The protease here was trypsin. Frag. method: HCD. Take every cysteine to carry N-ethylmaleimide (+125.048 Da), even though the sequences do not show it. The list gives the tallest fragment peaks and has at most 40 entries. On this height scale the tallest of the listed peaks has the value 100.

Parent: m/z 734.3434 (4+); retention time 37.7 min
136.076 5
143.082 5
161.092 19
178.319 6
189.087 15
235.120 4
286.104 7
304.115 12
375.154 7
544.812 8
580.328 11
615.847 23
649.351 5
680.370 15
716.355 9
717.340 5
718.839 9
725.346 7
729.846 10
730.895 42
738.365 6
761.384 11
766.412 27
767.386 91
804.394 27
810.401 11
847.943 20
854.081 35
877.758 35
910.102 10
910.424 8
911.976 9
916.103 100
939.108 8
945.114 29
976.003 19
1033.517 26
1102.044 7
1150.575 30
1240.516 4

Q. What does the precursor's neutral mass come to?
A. By the relation M = (m/z − 1.00728) × 4, M is 2933.344 Da.

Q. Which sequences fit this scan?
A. TSDAMEPHDGAQYATEAAGLHQQRPPR
Confidence: 99%

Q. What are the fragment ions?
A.
136.076 → immonium Y
143.082 → internal AA
161.092 → a2
189.087 → b2
235.120 → internal PH
286.104 → b3-H2O
304.115 → b3
375.154 → b4
544.812 → y9++
580.328 → y10++
615.847 → y11++
680.370 → y12++
729.846 → precursor-H2O++++
730.895 → y13++
766.412 → y14++
767.386 → y21+++
810.401 → y22+++
847.943 → y15++
854.081 → y23+++
877.758 → y24+++
911.976 → y16++
916.103 → y25+++
945.114 → y26+++
976.003 → y18++
1033.517 → y19++
1102.044 → y20++
1150.575 → y21++

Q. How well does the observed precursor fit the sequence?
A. Theory gives m/z 734.3441; the error is then -1.0 ppm.

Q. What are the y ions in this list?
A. y9, y10, y11, y12, y13, y14, y15, y16, y18, y19, y20, y21, y22, y23, y24, y25 and y26.